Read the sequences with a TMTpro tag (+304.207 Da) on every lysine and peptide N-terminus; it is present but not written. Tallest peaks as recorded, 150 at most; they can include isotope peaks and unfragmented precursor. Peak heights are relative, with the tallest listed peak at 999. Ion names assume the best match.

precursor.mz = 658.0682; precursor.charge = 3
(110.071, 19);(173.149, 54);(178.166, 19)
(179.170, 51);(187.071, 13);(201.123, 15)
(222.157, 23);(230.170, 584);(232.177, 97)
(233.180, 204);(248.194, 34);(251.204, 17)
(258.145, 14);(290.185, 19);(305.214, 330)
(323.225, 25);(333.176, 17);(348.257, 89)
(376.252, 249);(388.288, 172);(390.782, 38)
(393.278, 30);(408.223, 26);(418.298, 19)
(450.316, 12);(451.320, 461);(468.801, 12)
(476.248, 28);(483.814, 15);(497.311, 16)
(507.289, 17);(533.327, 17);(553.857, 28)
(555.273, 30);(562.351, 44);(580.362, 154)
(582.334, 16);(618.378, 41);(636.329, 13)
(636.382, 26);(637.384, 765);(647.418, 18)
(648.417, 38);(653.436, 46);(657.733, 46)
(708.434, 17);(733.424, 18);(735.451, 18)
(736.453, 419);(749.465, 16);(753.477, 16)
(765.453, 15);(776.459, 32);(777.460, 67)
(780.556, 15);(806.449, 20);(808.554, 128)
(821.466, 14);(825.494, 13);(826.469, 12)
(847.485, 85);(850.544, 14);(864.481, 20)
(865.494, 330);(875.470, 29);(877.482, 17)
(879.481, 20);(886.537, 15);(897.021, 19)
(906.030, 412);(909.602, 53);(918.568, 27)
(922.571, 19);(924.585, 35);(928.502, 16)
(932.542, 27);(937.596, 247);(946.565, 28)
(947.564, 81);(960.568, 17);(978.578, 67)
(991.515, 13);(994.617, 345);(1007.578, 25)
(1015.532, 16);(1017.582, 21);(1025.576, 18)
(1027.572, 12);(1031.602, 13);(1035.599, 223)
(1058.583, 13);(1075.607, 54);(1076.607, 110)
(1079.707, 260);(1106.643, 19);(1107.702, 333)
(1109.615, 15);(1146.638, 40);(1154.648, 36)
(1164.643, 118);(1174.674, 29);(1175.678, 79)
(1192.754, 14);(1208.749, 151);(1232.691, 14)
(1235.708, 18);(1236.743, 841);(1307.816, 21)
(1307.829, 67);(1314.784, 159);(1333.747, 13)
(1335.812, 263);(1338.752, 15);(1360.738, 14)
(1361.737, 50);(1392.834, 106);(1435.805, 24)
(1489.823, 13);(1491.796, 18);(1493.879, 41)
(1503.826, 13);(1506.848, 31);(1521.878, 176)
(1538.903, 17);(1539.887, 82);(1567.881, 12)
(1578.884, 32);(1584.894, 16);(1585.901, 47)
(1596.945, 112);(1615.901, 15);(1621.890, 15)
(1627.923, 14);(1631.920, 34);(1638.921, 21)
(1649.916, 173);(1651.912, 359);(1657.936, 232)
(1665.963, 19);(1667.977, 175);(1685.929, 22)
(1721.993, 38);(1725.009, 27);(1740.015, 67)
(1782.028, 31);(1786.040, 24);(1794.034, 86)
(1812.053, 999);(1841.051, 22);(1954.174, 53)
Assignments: 187.071 is int. EG, 305.214 is whole tag, 348.257 is a1, 376.252 is b1, 451.320 is y1, 562.351 is y2-H2O, 580.362 is y2, 637.384 is y3, 736.453 is y4, 780.556 is a2, 808.554 is b2, 847.485 is y5-H2O, 865.494 is y5, 909.602 is a3, 937.596 is b3, 960.568 is y6-H2O, 978.578 is y6, 994.617 is b4, 1017.582 is y7-H2O, 1035.599 is y7, 1079.707 is a5, 1107.702 is b5, 1146.638 is y8-H2O, 1164.643 is y8, 1208.749 is a6, 1236.743 is b6, 1307.816 is a7, 1335.812 is b7, 1392.834 is b8, 1493.879 is a9, 1521.878 is b9, 1596.945 is y9
Rank 1: AKEGIEVGEK (prob. 0.99)
PTMs: only the fixed ones
Molecular formula: C69[13C]21H153N15[15N]6O26
Calculated mass: 1971.1822 Da
Error: +0.3 ppm
Matched intensity: 50%
Protein match: Periaxin (Prx, O55103)
Residues: 1250-1259
Protein's organism: Mus musculus

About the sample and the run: Sample organism: Mus musculus. The sample: strain: C57BL/6J; genotype: wild type; mixed in run: ages 6, 15, 24 and 30 months. Protease for the digest: trypsin. Data acquired on Orbitrap Fusion Lumos.